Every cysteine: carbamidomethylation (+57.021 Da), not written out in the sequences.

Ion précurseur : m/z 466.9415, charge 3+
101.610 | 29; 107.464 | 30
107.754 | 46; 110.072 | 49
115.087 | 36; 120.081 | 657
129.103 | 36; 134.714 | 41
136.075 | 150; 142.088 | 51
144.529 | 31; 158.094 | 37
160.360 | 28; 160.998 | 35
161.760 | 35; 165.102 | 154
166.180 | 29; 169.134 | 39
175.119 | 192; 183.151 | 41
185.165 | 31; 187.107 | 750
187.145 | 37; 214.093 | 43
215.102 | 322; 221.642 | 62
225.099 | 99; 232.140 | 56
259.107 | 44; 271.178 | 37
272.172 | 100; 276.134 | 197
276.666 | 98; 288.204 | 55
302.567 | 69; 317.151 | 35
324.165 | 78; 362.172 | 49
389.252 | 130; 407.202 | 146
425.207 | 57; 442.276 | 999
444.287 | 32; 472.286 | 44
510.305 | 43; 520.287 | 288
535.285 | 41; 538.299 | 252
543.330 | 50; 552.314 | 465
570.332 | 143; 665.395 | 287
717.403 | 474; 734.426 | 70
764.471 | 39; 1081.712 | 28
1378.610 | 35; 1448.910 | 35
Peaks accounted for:
ion	m/z
y1	175.119
y2	288.204
y3	389.252
y4	552.314
y5	665.395
y6	764.471
b2	225.099
b3	324.165
b4	425.207
b5	538.299
b7	734.426
y1-NH3	158.094
y2-NH3	271.178
y4-NH3	535.285
b4-H2O	407.202
b5-H2O	520.287
a5	510.305
imm. H	110.072
imm. Y	136.075
Match: SHVTLPVIYTIR, probability 99%
Calculated monoisotopic mass: 1397.8031 Da | Error: -0.3 ppm | Protein match: Pentafunctional AROM polypeptide (ASPBRDRAFT_506980, A0A1L9UP61) | Protein positions: 1111-1122 | Precursor neutral mass: 1397.803 Da

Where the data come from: The biological source of the sample is Aspergillus brasiliensis CBS 101740. Experimental condition: strain: CBS 101740; material: conidia; treatment: untreated control; dose: 0 J/cm2. Digestion: trypsin. The experiment used Q Exactive HF as its mass spectrometer.